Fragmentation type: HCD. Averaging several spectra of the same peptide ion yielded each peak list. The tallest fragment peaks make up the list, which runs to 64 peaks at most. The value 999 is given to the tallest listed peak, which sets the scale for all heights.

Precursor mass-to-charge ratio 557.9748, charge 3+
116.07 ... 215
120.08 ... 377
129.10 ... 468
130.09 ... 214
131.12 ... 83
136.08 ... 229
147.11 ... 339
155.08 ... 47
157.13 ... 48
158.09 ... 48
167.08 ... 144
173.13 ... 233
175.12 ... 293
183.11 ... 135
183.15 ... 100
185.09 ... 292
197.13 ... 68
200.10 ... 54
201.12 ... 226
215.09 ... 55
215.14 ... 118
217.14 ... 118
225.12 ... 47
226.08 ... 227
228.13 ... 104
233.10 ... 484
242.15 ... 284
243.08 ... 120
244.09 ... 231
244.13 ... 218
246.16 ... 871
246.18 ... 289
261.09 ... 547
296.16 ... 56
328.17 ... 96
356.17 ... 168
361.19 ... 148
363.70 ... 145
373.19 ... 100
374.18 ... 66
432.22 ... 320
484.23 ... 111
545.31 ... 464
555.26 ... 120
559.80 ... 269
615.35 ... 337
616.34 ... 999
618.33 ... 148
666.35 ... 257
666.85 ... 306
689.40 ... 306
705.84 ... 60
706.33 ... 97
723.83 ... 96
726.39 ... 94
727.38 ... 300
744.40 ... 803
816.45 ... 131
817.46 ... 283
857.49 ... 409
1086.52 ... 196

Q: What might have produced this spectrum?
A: PLTVKEM(ox)IQALADAR
How sure: 0.99
Alternative assignments: nothing close

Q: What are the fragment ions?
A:
ion	m/z
y1	175.12
y2	246.16
y3	361.19
y4	432.22
y5	545.31
y6	616.34
y7	744.40
y8	857.49
y1-NH3	158.09
y7-H2O	726.39
y7-NH3	727.38
y7-H2O(2+)	363.70
a2	183.15